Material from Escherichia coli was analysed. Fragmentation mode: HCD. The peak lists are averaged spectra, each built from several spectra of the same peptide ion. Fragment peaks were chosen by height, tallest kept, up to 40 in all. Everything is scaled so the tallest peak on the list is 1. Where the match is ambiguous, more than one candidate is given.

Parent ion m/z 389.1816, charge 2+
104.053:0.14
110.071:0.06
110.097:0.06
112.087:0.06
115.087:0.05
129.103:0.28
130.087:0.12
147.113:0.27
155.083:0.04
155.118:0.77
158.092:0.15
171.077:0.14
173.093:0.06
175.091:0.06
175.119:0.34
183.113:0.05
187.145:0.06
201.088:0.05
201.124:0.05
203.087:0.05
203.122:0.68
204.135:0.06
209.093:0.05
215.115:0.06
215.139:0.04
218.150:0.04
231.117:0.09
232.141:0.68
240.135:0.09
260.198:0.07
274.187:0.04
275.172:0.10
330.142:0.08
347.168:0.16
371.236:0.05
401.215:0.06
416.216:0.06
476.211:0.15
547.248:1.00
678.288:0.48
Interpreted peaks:
104.053  immonium M
112.087  immonium R-NH3
158.092  y1-NH3+
173.093  int AE-CO
175.091  int MA-CO
175.119  y1+
201.088  int AE
203.087  int MA
203.122  a2+
215.115  y2-NH3+
231.117  b2+
232.141  y2+
330.142  y3-NH3+
347.168  y3+
476.211  y4+
547.248  y5+
678.288  y6+
Best match: VMAEN[Deamidated]GR
Probability correct: 99%
Monoisotopic mass: 776.3487 Da
Cleavages seen: 6 of 6
Protein: ATP synthase subunit delta (atpH, P0ABA4)
Organism: Escherichia coli
Order not shown by the fragments: none